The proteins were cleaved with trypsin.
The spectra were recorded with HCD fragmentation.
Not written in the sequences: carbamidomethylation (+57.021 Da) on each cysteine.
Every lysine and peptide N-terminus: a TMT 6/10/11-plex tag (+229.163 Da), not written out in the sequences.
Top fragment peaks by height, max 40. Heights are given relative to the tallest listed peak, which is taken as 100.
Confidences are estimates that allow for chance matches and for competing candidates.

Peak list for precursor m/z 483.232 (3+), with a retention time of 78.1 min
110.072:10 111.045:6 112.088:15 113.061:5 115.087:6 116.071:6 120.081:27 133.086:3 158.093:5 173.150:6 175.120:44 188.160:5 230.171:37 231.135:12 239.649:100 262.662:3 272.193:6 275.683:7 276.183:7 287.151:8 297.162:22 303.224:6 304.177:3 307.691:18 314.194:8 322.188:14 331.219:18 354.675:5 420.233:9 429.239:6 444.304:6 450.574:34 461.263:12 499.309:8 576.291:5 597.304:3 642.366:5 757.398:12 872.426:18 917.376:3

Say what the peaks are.
175.120	y1
239.649	y3 2+
297.162	y4 2+
354.675	y5 2+
331.219	b1
444.304	b2
158.093	y1-NH3
314.194	y2-NH3
461.263	y3-NH3
231.135	y3-NH3 2+
576.291	y4-NH3
642.366	b4-H3PO4
757.398	b5-H3PO4
872.426	b6-H3PO4
303.224	a1
450.574	prec-H3PO4 3+
276.183	int. FR-CO
304.177	int. FR
112.088	Imm-R-NH3
120.081	Imm-F
230.171	cleaved tag

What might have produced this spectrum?
- TLS[Phospho]EDDFRR	0.90
- T[Phospho]LSEDDFRR	0.10
Same sequence; the site is what is uncertain.

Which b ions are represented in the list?
b1 and b2.

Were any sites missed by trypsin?
1 left uncut: after R8.